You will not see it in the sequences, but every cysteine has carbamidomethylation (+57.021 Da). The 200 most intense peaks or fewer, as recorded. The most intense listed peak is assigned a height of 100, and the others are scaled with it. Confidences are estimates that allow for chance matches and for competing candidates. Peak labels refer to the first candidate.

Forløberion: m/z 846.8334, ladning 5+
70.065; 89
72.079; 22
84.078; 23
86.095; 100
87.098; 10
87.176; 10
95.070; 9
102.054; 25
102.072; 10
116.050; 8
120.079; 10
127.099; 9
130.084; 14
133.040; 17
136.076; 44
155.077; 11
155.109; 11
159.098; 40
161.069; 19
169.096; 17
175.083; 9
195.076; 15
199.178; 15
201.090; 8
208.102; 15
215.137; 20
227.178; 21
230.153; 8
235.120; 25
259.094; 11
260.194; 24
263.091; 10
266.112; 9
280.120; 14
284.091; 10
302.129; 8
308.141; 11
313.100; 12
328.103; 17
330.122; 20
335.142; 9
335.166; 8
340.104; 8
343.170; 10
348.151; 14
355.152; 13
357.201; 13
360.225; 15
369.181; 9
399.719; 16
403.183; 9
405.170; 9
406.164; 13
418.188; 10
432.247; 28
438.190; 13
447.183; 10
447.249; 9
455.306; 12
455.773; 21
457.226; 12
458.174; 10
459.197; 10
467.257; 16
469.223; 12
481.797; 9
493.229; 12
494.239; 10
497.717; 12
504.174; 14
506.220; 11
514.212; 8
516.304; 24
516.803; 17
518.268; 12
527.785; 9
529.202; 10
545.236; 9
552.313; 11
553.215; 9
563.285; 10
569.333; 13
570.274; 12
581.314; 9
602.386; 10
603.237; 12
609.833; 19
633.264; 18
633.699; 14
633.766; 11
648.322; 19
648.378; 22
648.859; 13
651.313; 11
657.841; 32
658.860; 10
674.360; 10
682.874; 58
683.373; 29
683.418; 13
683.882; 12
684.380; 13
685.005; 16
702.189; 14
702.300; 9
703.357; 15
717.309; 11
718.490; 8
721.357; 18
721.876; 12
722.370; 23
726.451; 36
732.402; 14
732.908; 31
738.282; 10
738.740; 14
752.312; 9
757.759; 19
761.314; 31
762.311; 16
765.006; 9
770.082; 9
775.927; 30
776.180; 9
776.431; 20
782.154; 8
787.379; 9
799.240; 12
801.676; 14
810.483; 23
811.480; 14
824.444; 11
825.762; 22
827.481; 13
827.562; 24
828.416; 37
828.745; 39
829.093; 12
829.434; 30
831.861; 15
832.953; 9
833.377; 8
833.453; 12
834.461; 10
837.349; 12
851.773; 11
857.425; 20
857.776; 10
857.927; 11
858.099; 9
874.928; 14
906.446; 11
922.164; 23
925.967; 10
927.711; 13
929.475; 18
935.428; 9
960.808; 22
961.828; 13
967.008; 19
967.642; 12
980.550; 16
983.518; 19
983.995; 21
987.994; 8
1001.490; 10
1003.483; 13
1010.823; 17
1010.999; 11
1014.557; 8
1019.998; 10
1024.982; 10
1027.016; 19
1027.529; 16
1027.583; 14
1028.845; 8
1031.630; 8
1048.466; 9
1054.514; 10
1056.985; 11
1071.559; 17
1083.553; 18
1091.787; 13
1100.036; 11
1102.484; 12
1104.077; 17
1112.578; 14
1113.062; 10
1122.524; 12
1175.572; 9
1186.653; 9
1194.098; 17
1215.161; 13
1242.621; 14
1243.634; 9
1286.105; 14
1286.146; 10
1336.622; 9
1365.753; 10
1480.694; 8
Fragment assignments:
m/z 260.19: y(2)
m/z 726.45: y(8)
m/z 516.30: y(11) 2+
m/z 682.87: y(13) 2+
m/z 732.40: y(14) 2+
m/z 775.93: y(15) 2+
m/z 832.95: y(16) 2+
m/z 983.52: y(18) 2+
m/z 1027.02: y(19) 2+
m/z 685.01: y(19) 3+
m/z 1083.55: y(20) 2+
m/z 828.42: y(23) 3+
m/z 857.43: y(24) 3+
m/z 906.45: y(25) 3+
m/z 227.18: b(2)
m/z 455.31: b(4)
m/z 569.33: b(5)
m/z 810.48: b(7)
m/z 1071.56: b(9)
m/z 721.88: b(12) 2+
m/z 130.08: y(1)-NH3
m/z 1014.56: y(11)-NH3
m/z 674.36: y(13)-NH3 2+
m/z 824.44: y(16)-NH3 2+
m/z 552.31: b(5)-NH3
m/z 1054.51: b(9)-NH3
m/z 199.18: a(2)
m/z 343.17: internal-GK[Carbamyl]N
m/z 467.26: internal-PGGAAI
m/z 70.07: imm(P)
m/z 72.08: imm(V)
m/z 86.10: imm(L/I)
m/z 102.05: imm(E)
m/z 120.08: imm(F)
m/z 136.08: imm(Y)
m/z 87.10: imm(L/I) M+1
m/z 516.80: y(11) 2+ M+1
m/z 683.37: y(13) 2+ M+1
m/z 776.43: y(15) 2+ M+1
m/z 811.48: b(7) M+1
m/z 828.75: y(23) 3+ M+1
m/z 833.45: y(16) 2+ M+1
Peptide: LIGK[Carbamyl]NIQTCLEEAFSPYGISDWNSVFWAPHPGGAAIIK (outside chance, 30%); or [Carbamyl]-LIGKNIQTCLEEAFSPYGISDWNSVFWAPHPGGAAIIK (outside chance, 5%)
Positional isomers that this scan does not fully resolve.
Measured neutral mass: 4229.131 Da

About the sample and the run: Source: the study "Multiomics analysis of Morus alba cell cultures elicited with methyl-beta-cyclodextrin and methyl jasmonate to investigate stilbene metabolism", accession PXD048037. Source organism: Morus alba. Recorded for this sample: material: suspension culture cells; extract: total protein, phenol extraction, tryptic digest. The proteins underwent trypsin digestion. Instrument used: 6550 iFunnel Q-TOF LC/MS. Fragmentation used: CID.